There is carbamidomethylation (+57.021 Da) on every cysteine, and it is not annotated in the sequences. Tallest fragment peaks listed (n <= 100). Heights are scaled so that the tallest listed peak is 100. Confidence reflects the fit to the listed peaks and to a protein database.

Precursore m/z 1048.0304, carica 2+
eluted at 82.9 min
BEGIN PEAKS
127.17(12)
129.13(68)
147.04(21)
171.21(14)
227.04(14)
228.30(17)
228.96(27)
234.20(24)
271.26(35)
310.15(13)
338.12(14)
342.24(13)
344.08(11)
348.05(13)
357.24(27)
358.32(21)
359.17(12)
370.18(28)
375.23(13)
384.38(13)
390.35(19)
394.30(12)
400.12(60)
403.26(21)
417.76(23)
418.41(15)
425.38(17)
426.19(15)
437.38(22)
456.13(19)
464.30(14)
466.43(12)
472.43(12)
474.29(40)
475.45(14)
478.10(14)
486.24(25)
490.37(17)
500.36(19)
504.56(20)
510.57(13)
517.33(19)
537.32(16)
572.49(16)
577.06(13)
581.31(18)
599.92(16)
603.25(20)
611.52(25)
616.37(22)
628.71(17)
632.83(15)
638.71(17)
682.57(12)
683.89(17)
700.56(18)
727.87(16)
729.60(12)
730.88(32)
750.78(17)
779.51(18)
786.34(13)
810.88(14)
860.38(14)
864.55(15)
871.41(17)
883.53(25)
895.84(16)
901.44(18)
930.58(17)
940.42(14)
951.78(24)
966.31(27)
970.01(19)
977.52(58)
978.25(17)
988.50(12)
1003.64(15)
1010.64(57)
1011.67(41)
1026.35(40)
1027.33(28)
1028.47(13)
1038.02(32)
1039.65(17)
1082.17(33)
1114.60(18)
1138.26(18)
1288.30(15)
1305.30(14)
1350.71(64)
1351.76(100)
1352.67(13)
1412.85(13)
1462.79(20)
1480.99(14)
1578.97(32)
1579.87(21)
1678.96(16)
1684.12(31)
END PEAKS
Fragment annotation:
m/z 147.04: y1 +K
m/z 234.20: y2 +S
m/z 581.31: y5 +AFE
m/z 1010.64: y10
m/z 1350.71: y13 +PNE
m/z 1578.97: y15 +VE
m/z 271.26: b2 +VK(carb)
m/z 418.41: b3 +F
m/z 517.33: b4 +V
m/z 616.37: b5 +V
m/z 129.13: y1-H2O
m/z 500.36: b4-NH3
m/z 390.35: a3
m/z 1011.67: y10 isotope
m/z 1579.87: y15 isotope
Top hit: VK(carb)FVVEPNEPGAGFAFESK (0.40); alternatively (carb)-VKFVVEPNEPGAGFAFESK (0.40); alternatively something unlisted (0.20)
The fragments leave the site open.
Observed mass: 2094.046 Da

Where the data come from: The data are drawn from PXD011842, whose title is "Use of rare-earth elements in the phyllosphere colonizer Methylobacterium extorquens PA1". The sample material stems from Methylorubrum extorquens PA1. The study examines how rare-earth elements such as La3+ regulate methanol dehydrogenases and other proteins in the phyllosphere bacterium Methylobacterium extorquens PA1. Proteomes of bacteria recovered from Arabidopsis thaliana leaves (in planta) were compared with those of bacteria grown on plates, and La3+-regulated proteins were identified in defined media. Recorded for this sample: strain: PA1; material: bacterial cells. Proteins were cut into peptides with trypsin. Acquisition: HCD on Orbitrap Fusion. Expect fragment mass errors of up to 0.5 m/z.